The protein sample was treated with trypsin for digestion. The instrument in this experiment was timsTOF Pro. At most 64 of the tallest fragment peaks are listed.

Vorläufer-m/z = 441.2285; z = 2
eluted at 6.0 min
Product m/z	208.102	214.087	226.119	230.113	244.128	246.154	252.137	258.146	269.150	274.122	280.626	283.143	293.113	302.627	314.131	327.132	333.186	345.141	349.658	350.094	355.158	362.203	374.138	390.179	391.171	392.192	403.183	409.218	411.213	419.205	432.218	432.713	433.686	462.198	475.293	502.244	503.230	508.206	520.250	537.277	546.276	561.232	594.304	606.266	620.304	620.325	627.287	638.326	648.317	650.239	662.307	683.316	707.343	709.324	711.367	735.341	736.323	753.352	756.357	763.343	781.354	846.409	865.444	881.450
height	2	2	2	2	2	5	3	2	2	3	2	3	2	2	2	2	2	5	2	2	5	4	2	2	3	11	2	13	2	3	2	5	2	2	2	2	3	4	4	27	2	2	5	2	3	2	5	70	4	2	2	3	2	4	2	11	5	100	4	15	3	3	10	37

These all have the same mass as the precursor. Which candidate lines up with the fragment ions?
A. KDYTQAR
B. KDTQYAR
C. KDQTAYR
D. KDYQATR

B, which is KDTQYAR. Count of matched b and y ions: 5 for A, 7 for B, 5 for C and 4 for D.

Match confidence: 99%
Peaks accounted for:
226.119	b2-H2O
230.113	internal-TQ
244.128	b2
246.154	y2
327.132	internal-DTQ-H2O
345.141	internal-DTQ
392.192	y3-NH3
409.218	y3
432.218	precursor-H2O²⁺
432.713	precursor-NH3²⁺
508.206	internal-DTQY
520.250	y4-NH3
537.277	y4
638.326	y5
707.343	b6
735.341	y6-H2O
736.323	y6-NH3
753.352	y6
881.450	precursor